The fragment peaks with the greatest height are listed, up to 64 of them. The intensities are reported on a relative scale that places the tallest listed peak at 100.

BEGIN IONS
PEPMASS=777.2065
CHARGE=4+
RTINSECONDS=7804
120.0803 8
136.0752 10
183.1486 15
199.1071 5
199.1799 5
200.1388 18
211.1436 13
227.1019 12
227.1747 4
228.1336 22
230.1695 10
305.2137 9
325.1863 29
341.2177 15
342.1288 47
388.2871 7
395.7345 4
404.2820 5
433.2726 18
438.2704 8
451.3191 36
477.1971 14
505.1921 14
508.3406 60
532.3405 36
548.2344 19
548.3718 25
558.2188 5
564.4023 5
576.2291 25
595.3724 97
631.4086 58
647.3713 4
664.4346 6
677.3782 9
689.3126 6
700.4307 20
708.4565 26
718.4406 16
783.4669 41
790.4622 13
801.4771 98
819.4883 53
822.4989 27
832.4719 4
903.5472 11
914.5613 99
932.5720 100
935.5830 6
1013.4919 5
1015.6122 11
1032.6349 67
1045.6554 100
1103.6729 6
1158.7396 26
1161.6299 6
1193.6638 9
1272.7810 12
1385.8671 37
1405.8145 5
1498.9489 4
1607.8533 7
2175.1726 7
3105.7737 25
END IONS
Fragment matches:
* 451.3191 = y1
* 508.3406 = y2
* 595.3724 = y3
* 708.4565 = y4
* 822.4989 = y5
* 935.5830 = y6
* 1032.6349 = y7
* 1103.6729 = y8
* 1607.8533 = y12
* 433.2726 = b1
* 532.3405 = b2
* 631.4086 = b3
* 718.4406 = b4
* 819.4883 = b5
* 932.5720 = b6
* 1045.6554 = b7
* 1158.7396 = b8
* 1272.7810 = b9
* 1385.8671 = b10
* 1498.9489 = b11
* 1015.6122 = y7-NH3
* 700.4307 = b4-H2O
* 801.4771 = b5-H2O
* 914.5613 = b6-H2O
* 183.1486 = IP-CO internal
* 199.1071 = PE-CO internal
* 199.1799 = LL-CO internal
* 200.1388 = IN-CO internal
* 211.1436 = IP internal
* 227.1019 = PE internal
* 227.1747 = LL internal
* 228.1336 = IN internal
* 325.1863 = PLN internal
* 341.2177 = LIN internal
* 342.1288 = PED internal
* 438.2704 = NIIP internal
* 505.1921 = PEDY internal
* 576.2291 = PEDYA internal
* 136.0752 = imm Y
* 305.2137 = tag ion
Top hit: [TMTpro]-QVVSTLLINIIPEDYAPLNLSGK[TMTpro], probability 0.99
Modifications: a TMTpro tag on the N-terminus and a TMTpro tag on K23
Chemical formula: C130[13C]14H239N29[15N]4O41
Monoisotopic mass: 3104.7982 Da
Precursor error: -0.4 ppm
Explained intensity: 83%
Bonds covered: 19 of 22
Residues whose order the peaks leave open: P12-Y15

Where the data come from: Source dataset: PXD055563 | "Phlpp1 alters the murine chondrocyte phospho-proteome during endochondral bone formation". organism=Mus musculus. Sample conditions: material: chondrocytes; extract: total protein (unenriched); fraction: 09. The peptides come from proteins digested with trypsin. The mass spectrometer was Orbitrap Fusion Lumos.